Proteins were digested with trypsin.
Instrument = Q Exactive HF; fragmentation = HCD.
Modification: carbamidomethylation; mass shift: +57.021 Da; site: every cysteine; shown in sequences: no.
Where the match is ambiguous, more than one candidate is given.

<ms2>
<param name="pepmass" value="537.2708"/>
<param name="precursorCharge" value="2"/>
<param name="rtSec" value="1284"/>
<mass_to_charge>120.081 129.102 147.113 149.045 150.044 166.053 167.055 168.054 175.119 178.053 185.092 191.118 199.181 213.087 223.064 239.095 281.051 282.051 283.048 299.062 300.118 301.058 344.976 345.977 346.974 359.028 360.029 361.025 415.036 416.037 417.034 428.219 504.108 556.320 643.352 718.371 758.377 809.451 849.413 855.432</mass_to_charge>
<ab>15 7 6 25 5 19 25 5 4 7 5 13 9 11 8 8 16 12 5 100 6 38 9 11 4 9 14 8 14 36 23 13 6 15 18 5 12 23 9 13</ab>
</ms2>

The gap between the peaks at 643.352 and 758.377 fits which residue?
The gap is 115.025, which matches aspartate (D), residue mass 115.027.

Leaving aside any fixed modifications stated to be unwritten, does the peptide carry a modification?
No modification to report.

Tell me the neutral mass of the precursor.
The neutral mass is 1072.527 Da, from (m/z − 1.00728) × 2.

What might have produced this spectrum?
AFPDSPGLNR
How sure: 0.99

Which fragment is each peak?
120.081: imm. F
175.119: y1
191.118: a2
428.219: y8^2
556.320: y5
643.352: y6
758.377: y7
855.432: y8

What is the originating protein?
Sepiapterin reductase (SPR, P35270), residues 141 to 150.

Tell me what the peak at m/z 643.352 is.
That's y6 at m/z 643.352, in other words the last 6 residues (SPGLNR), charge 1+.

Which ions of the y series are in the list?
y1, y5, y6, y7 and y8.